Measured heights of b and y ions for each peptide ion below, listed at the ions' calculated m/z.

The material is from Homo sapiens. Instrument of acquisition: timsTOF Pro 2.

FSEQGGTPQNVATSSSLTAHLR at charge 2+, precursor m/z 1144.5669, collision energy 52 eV
425.262,69 = y3
496.299,815 = y4
597.347,639 = y5
707.299,331 = b7
710.431,438 = y6
932.411,438 = b9
971.527,1000 = y9
1143.612,938 = y11
1145.522,423 = b11
1242.680,215 = y12

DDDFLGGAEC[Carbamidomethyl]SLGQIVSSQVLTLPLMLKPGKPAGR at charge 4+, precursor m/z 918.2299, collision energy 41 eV
346.088,523 = b3
606.241,194 = b5
663.262,577 = b6
682.399,1000 = y7
689.424,706 = y13++
791.321,247 = b8
796.489,523 = y15++
846.024,459 = y16++
953.569,676 = y18++
997.085,624 = y19++
1046.619,229 = y20++
1054.619,606 = y10
1080.394,182 = b10
1167.426,523 = b11
1167.703,341 = y11
1195.701,441 = y23++
1264.756,282 = y12
1465.590,224 = b14
1578.674,500 = b15

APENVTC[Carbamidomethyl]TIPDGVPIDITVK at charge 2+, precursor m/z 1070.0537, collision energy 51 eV
347.229,341 = y3
412.183,674 = b4
511.251,954 = b5
575.340,690 = y5
612.299,542 = b6
772.329,644 = b7
785.477,465 = y7
873.377,1000 = b8
941.567,481 = y9
986.461,426 = b9
1056.594,659 = y10
1153.646,341 = y11
1354.631,318 = b13

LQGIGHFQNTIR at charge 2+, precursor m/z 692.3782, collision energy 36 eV
389.251,1000 = y3
503.294,315 = y4
631.352,631 = y5
778.421,874 = y6
972.501,369 = y8
1085.585,360 = y9
1142.607,171 = y10

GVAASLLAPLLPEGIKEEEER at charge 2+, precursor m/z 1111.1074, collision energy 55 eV
386.203,448 = b5
433.204,319 = y3
499.287,371 = b6
562.247,381 = y4
612.372,1000 = b7
683.409,786 = b8
989.490,424 = y8
1006.630,338 = b11
1215.585,395 = y10
1538.806,405 = y13
1609.843,62 = y14

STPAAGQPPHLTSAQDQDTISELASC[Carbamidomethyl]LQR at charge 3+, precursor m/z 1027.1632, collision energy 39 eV
286.140,656 = b3
357.177,328 = b4
416.262,385 = y3
428.214,1000 = b5
613.294,379 = b7
663.324,374 = y5
710.347,226 = b8
734.361,472 = y6
844.405,1000 = b17++
847.445,292 = y7
976.488,467 = y8
1008.985,672 = b20++
1052.501,472 = b21++
1063.520,395 = y9
1209.083,277 = b24++
1234.098,420 = y22++
1446.201,323 = y27++

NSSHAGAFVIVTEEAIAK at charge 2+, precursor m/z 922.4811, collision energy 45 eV
402.271,662 = y4
426.173,250 = b4
497.210,949 = b5
531.314,380 = y5
554.232,1000 = b6
625.269,597 = b7
761.404,569 = y7
772.337,565 = b8
860.472,107 = y8
871.406,218 = b9
973.556,597 = y9
984.490,315 = b10
1072.625,731 = y10
1083.558,560 = b11
1219.693,88 = y11
1347.752,347 = y13
1418.789,255 = y14